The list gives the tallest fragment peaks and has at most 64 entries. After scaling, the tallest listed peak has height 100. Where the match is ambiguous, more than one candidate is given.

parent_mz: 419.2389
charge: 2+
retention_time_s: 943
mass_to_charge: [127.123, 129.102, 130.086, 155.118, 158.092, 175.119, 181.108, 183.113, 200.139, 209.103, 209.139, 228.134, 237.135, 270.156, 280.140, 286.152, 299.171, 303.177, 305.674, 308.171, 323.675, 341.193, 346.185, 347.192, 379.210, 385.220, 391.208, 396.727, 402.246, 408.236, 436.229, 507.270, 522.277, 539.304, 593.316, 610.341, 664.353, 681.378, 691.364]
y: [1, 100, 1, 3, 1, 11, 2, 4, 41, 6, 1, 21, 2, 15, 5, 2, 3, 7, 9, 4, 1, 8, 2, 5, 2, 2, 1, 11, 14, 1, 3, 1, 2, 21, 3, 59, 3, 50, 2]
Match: (+57.02)-VAAHVQR
ID confidence: 85%
Calculated monoisotopic mass: 836.4617 Da
Share of listed intensity explained: 92%
Bonds covered: 6 of 6
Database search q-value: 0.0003
Protein's organism: Homo sapiens
Neutral mass: 836.463 Da
Residues the ladder does not order: none
Interpreted peaks: 129.102 [a1], 158.092 [y1-NH3], 175.119 [y1], 181.108 [internal AH-CO], 200.139 [a2], 209.103 [internal AH], 209.139 [internal HV-CO], 228.134 [b2], 237.135 [internal HV], 270.156 [y4(2+)], 280.140 [internal AAH], 286.152 [y2-NH3], 299.171 [b3], 303.177 [y2], 305.674 [y5(2+)], 308.171 [internal AHV], 341.193 [y6(2+)], 379.210 [internal AAHV], 385.220 [y3-NH3], 402.246 [y3], 408.236 [a4], 436.229 [b4], 522.277 [y4-NH3], 539.304 [y4], 593.316 [y5-NH3], 610.341 [y5], 664.353 [y6-NH3], 681.378 [y6]

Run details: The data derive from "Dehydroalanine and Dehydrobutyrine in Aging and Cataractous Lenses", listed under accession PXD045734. The analysed material came from Homo sapiens. Recorded for this sample: material: lens fiber cells; extract: urea-insoluble fraction; lens region: cortex. The digestion used trypsin. The measurements used Q Exactive as the mass spectrometer and HCD for fragmentation.